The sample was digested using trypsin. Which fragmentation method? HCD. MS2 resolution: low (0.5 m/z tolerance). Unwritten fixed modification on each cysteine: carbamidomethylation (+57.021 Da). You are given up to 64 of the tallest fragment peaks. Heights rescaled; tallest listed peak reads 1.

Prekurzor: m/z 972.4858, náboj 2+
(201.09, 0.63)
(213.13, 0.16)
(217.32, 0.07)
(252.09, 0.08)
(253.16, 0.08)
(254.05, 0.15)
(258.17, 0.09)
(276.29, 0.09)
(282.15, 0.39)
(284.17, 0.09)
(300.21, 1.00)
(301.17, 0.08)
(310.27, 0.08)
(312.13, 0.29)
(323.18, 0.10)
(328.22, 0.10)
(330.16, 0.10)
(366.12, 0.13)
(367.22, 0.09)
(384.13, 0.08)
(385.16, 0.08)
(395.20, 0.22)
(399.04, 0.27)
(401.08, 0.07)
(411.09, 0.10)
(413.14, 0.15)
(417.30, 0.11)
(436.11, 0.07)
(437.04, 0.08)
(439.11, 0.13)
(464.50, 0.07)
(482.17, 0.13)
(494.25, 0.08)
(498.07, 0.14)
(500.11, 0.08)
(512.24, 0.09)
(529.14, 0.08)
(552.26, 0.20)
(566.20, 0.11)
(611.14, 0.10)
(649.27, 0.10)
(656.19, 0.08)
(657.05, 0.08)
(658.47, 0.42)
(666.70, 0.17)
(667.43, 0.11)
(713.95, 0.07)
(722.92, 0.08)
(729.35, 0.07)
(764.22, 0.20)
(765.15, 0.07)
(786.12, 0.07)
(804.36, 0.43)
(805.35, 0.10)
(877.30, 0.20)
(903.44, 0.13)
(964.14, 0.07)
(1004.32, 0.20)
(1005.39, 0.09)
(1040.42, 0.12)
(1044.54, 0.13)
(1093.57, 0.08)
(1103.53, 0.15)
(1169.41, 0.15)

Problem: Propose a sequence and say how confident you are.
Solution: EAVLSEPDVTVHDLYEK
Estimated confidence: 0.99

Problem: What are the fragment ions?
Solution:
- 439.11: y3
- 552.26: y4
- 667.43: y5
- 804.36: y6
- 903.44: y7
- 1103.53: y9
- 658.47: y11^2+
- 722.92: y12^2+
- 201.09: b2
- 300.21: b3
- 413.14: b4
- 500.11: b5
- 713.95: y12-H2O^2+
- 282.15: b3-H2O
- 395.20: b4-H2O
- 482.17: b5-H2O
- 649.27: y5-H2O or y11-H2O^2+
- 805.35: y6 iso1

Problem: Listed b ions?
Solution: b2, b3, b4 and b5.